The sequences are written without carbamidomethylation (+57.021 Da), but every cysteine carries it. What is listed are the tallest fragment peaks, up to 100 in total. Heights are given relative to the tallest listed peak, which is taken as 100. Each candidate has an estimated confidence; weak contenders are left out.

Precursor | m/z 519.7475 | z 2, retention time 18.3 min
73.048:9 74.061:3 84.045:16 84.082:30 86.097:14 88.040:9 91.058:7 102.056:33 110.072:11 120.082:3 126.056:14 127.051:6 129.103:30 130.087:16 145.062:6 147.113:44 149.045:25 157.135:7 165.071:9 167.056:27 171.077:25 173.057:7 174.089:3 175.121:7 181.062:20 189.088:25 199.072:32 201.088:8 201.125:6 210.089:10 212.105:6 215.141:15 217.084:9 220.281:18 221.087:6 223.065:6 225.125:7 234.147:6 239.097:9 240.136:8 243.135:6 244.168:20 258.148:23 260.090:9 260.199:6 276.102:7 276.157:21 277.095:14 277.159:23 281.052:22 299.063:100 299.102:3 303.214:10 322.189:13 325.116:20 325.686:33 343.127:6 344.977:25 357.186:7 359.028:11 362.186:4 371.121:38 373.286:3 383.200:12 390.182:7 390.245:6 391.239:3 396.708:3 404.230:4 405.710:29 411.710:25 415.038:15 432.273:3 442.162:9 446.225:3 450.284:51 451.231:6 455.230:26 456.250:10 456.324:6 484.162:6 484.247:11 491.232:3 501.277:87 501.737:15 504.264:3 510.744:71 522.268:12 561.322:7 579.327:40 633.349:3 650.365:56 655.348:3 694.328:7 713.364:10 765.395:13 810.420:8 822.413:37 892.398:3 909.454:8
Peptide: ESGDAEFRK
Confidence: secure
Lower-ranked matches: none
Chemical formula: C43H67N13O17; Monoisotopic mass: 1037.4778 Da; Precursor error: +2.6 ppm; Intensity explained: 44%; Protein: Protein Obscurin (Obsc, A8DYP0); Residues: 79-87; Taxon: Drosophila melanogaster; Order taken from the database: none
Annotation:
m/z 147.113: y1
m/z 303.214: y2
m/z 450.284: y3
m/z 579.327: y4
m/z 650.365: y5
m/z 325.686: y5(2+)
m/z 765.395: y6
m/z 383.200: y6(2+)
m/z 822.413: y7
m/z 411.710: y7(2+)
m/z 909.454: y8
m/z 455.230: y8(2+)
m/z 217.084: b2
m/z 129.103: y1-18
m/z 130.087: y1-17
m/z 432.273: y3-18
m/z 561.322: y4-18
m/z 446.225: y8-18(2+)
m/z 199.072: b2-18
m/z 371.121: b4-18
m/z 442.162: b5-18
m/z 102.056: a1
m/z 189.088: a2
m/z 510.744: precursor-18(2+)
m/z 260.090: internal SGD
m/z 84.045: immonium E-18
m/z 84.082: immonium K-17
m/z 88.040: immonium D
m/z 120.082: immonium F

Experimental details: This sample is of Drosophila melanogaster origin. Sample conditions: material: flight muscle. Peptides were generated by digestion with trypsin. Which instrument and fragmentation? Q Exactive HF and HCD.